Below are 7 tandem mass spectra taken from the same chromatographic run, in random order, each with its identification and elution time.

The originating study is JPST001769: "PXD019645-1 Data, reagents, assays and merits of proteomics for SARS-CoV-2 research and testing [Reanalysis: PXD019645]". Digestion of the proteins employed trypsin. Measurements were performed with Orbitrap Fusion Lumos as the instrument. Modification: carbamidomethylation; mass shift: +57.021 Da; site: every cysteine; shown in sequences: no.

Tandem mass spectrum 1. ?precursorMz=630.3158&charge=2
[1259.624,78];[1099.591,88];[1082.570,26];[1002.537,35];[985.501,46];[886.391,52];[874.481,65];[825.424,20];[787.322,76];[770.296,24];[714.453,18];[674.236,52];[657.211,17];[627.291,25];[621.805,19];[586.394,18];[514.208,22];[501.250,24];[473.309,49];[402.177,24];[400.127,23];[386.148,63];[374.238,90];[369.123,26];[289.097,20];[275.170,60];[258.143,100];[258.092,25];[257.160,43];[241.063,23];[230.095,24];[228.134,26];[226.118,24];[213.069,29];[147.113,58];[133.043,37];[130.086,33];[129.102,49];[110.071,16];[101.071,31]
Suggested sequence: CPQCQIVVQK
Confidence: near certain
Alternatives: none close
Annotation:
- 101.071: imm(Q)
- 129.102: y1-18
- 130.086: y1-17
- 133.043: a1
- 147.113: y1
- 226.118: int PQ
- 228.134: int VQ
- 230.095: a2
- 257.160: y2-18
- 258.092: b2
- 258.143: y2-17
- 275.170: y2
- 289.097: int QC
- 369.123: b3-17
- 374.238: y3
- 386.148: b3
- 402.177: int CQI
- 473.309: y4
- 501.250: int CQIV
- 514.208: int PQCQ
- 586.394: y5
- 621.805: precursor-17^2
- 627.291: int PQCQI
- 657.211: b5-17
- 674.236: b5
- 714.453: y6
- 770.296: b6-17
- 787.322: b6
- 874.481: y7
- 886.391: b7
- 985.501: y8-17
- 1002.537: y8
- 1082.570: y9-17
- 1099.591: y9
- 1259.624: precursor
Retention time: 5.4 min

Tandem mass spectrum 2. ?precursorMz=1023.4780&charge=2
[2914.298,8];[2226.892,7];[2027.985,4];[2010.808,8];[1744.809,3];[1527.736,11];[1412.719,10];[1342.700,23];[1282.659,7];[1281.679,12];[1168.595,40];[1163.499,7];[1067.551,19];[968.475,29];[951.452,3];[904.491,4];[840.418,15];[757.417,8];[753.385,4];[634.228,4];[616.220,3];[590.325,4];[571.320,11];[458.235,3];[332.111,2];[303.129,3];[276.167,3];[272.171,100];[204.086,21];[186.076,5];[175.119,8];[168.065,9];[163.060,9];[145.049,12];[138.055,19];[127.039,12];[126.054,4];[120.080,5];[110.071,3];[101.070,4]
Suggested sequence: SSQSEDMLTVQSYNTVTR
Confidence: near certain
Alternatives: none close
Annotation:
- 101.070: imm(Q)
- 175.119: y1
- 276.167: y2
- 303.129: b3
- 332.111: int SED
- 590.325: y5
- 616.220: b6-18
- 634.228: b6
- 753.385: y6
- 840.418: y7
- 951.452: y8-17
- 968.475: y8
- 1067.551: y9
- 1168.595: y10
- 1281.679: y11
- 1412.719: y12
- 1527.736: y13
Retention time: 10.0 min

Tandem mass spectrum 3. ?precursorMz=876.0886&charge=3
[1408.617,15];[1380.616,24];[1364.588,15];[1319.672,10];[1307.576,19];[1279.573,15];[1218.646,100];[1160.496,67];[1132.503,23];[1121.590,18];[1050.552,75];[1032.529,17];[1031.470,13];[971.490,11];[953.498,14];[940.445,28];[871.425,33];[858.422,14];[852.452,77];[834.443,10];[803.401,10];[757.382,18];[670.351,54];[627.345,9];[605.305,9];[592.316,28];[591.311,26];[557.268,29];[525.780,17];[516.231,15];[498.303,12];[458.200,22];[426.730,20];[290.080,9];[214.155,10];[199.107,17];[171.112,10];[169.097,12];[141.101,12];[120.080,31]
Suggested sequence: REGDVLSNCEFTPAPTPQEHLTK
Confidence: near certain
Alternatives: none close
Annotation:
- 120.080: imm(F)
- 141.101: int PA-28
- 169.097: int PA
- 171.112: int TP-28
- 199.107: int TP
- 290.080: int CE
- 426.730: y7^2
- 458.200: b4
- 498.303: y4
- 516.231: b9^2
- 525.780: y9^2
- 557.268: b5
- 605.305: int PQEHL
- 627.345: y5
- 670.351: b6
- 757.382: b7
- 834.443: y7-18
- 852.452: y7
- 871.425: b8
- 953.498: y8
- 1031.470: b9
- 1032.529: y9-18
- 1050.552: y9
- 1121.590: y10
- 1132.503: a10
- 1160.496: b10
- 1218.646: y11
- 1279.573: a11
- 1307.576: b11
- 1380.616: a12
- 1408.617: b12
Retention time: 8.6 min

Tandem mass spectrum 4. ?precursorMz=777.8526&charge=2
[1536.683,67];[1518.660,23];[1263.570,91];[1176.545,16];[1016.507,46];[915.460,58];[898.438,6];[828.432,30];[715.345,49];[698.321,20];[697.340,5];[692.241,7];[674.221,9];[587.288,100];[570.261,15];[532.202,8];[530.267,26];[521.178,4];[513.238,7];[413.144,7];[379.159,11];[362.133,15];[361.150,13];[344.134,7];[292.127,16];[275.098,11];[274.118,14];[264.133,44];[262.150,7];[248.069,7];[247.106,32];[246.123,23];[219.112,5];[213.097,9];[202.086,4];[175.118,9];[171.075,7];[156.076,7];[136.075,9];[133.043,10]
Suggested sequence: QYSCTSLQGPGNSR
Confidence: near certain
Alternatives: none close
Annotation:
- 133.043: imm(C(cam))
- 136.075: imm(Y)
- 175.118: y1
- 248.069: int SC
- 262.150: y2
- 264.133: a2
- 274.118: b2-18
- 275.098: b2-17
- 292.127: b2
- 361.150: b3-18
- 362.133: b3-17
- 379.159: b3
- 513.238: y5-17
- 521.178: b4-18
- 530.267: y5
- 570.261: y6-17
- 587.288: y6
- 697.340: y7-18
- 698.321: y7-17
- 715.345: y7
- 828.432: y8
- 898.438: y9-17
- 915.460: y9
- 1016.507: y10
- 1176.545: y11
- 1263.570: y12
Retention time: 5.4 min

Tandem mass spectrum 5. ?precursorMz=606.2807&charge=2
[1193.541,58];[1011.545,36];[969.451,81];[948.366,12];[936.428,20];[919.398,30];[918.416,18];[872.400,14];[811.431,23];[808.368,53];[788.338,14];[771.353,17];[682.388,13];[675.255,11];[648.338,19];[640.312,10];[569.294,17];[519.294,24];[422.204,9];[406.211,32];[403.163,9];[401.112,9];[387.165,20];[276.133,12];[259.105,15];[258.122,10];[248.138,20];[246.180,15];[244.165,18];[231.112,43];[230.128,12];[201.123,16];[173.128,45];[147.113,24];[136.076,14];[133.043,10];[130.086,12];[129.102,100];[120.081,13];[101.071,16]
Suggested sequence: QFQCELCVK
Confidence: near certain
Alternatives: none close
Annotation:
- 101.071: a1
- 120.081: imm(F)
- 129.102: y1-18
- 130.086: y1-17
- 133.043: imm(C(cam))
- 147.113: y1
- 246.180: y2
- 248.138: a2
- 258.122: b2-18
- 259.105: b2-17
- 276.133: b2
- 387.165: b3-17
- 403.163: int CEL
- 406.211: y3
- 519.294: y4
- 648.338: y5
- 675.255: b5-18
- 788.338: b6-18
- 808.368: y6
- 918.416: y7-18
- 919.398: y7-17
- 936.428: y7
- 948.366: b7-18
Retention time: 7.6 min

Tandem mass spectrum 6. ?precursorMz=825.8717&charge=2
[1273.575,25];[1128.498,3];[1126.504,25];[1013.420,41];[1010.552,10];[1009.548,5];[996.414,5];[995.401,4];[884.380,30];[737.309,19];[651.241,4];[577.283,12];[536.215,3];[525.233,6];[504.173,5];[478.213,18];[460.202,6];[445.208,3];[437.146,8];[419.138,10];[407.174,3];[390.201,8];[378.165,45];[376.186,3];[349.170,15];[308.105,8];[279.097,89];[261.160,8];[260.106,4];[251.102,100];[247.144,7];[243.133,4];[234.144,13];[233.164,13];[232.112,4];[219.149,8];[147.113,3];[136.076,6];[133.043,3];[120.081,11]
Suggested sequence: DYVFIEFCVEDSK
Confidence: near certain
Alternatives: none close
Annotation:
- 120.081: imm(F)
- 133.043: imm(C(cam))
- 136.076: imm(Y)
- 147.113: y1
- 219.149: int VF-28
- 232.112: int CV-28
- 233.164: int FI-28
- 234.144: y2
- 243.133: int IE
- 247.144: int VF
- 251.102: a2
- 260.106: int CV
- 261.160: int FI
- 279.097: b2
- 308.105: int FC
- 349.170: y3
- 378.165: b3
- 390.201: int FIE
- 407.174: int FCV
- 419.138: int EFC-18
- 437.146: int EFC
- 460.202: y4-18
- 478.213: y4
- 504.173: int CVED
- 525.233: b4
- 536.215: int EFCV
- 577.283: y5
- 737.309: y6
- 884.380: y7
- 1013.420: y8
- 1126.504: y9
- 1273.575: y10
Retention time: 15.2 min

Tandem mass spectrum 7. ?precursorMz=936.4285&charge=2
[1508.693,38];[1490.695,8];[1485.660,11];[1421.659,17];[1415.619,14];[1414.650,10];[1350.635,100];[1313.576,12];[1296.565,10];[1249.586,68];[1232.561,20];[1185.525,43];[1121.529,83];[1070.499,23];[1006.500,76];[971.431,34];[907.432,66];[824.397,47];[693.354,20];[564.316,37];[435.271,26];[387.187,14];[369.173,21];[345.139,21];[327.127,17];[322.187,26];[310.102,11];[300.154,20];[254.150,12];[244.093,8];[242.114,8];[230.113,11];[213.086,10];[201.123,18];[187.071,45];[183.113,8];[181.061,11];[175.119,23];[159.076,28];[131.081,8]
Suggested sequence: GEISATQDVM(ox)MEEIFR
Confidence: near certain
Alternatives: none close
Annotation:
- 159.076: a2
- 175.119: y1
- 183.113: int IS-18
- 187.071: b2
- 201.123: int IS
- 230.113: int TQ
- 244.093: int QD
- 300.154: b3
- 322.187: y2
- 327.127: int TQD-18
- 345.139: int TQD
- 369.173: b4-18
- 387.187: b4
- 435.271: y3
- 564.316: y4
- 693.354: y5
- 824.397: y6
- 907.432: y7-64
- 971.431: y7
- 1006.500: y8-64
- 1070.499: y8
- 1121.529: y9-64
- 1185.525: y9
- 1249.586: y10-64
- 1296.565: y10-17
- 1313.576: y10
- 1350.635: y11-64
- 1485.660: y12
Retention time: 12.7 min